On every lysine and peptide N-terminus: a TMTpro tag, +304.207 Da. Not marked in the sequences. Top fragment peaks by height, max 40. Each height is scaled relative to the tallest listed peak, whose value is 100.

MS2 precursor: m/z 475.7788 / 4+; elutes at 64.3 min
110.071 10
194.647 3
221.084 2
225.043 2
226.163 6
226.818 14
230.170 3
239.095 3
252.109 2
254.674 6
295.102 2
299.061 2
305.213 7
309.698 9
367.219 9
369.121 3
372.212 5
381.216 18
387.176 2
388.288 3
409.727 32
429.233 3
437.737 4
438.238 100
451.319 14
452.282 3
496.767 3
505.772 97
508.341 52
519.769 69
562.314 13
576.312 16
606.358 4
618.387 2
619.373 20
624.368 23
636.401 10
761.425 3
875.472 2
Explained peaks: 451.319 = y1 +K | 226.163 = y1(2+) | 508.341 = y2 +G | 254.674 = y2(2+) | 636.401 = y3 +Q | 452.282 = b1 +F | 624.368 = b3 +AT | 761.425 = b4 +H | 381.216 = b4(2+) | 409.727 = b5(2+) +G | 875.472 = b6 +G | 438.238 = b6(2+) | 519.769 = b7(2+) +Y | 576.312 = b8(2+) +L | 618.387 = y3-H2O | 619.373 = y3-NH3 | 606.358 = b3-H2O | 372.212 = b4-H2O(2+) | 429.233 = b6-H2O(2+) | 252.109 = internal HGG | 110.071 = imm. H | 305.213 = tag ion
What it could be:
* FATHGGYLLQGK (almost certain)
Modifications: only the fixed ones
Elemental formula: C76[13C]14H140N18[15N]4O22
Intensity explained: 70%
Bonds covered: 10 of 11
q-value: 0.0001
Residues whose order the peaks leave open: A2-T3

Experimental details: For digestion, trypsin was used. Spectra from Orbitrap Fusion Lumos.